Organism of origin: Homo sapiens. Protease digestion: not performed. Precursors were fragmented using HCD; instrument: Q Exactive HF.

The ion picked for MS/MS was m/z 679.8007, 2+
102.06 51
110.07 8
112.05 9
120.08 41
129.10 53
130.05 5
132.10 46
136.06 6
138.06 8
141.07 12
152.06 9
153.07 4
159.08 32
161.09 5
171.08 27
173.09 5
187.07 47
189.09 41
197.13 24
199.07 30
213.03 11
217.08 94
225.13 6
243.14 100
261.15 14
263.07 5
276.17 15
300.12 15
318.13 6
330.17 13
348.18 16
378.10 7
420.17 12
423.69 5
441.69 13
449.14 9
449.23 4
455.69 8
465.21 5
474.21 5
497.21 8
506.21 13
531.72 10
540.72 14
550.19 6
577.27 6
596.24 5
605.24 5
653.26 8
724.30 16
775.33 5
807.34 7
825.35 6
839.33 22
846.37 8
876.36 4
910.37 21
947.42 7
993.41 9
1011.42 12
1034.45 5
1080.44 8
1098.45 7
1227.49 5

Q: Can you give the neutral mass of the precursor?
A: From (m/z − 1.00728) × 2 we get 1357.587 Da.

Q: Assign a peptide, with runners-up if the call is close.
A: GEFKDM[Oxidation]DATSEL
Estimated probability: 99%

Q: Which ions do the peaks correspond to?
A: 102.06 immonium E | 120.08 immonium F | 132.10 y1 | 159.08 a2 | 161.09 TS-CO internal | 171.08 TS-H2O internal | 173.09 AT internal | 187.07 b2 | 189.09 TS internal | 199.07 SE-H2O internal | 217.08 SE internal | 243.14 y2-H2O | 261.15 y2 | 263.07 DM[Oxidation] internal | 276.17 FK internal | 300.12 TSE-H2O internal | 318.13 TSE internal | 330.17 y3-H2O | 348.18 y3 | 378.10 DM[Oxidation]D internal | 420.17 b7(2+) | 449.14 DM[Oxidation]DA internal | 449.23 y4 | 455.69 b8(2+) | 497.21 b9-H2O(2+) | 506.21 b9(2+) | 540.72 b10-H2O(2+) | 577.27 b5 | 605.24 b11-H2O(2+) | 724.30 b6 | 775.33 b7-CH4SO | 839.33 b7 | 846.37 b8-CH4SO | 910.37 b8 | 947.42 b9-CH4SO | 993.41 b9-H2O | 1011.42 b9 | 1034.45 b10-CH4SO | 1080.44 b10-H2O | 1098.45 b10 | 1227.49 b11

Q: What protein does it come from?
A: ER membrane protein complex subunit 5 (MMGT1, Q8N4V1), residues 65 to 76.

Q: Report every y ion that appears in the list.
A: y1, y2, y3 and y4.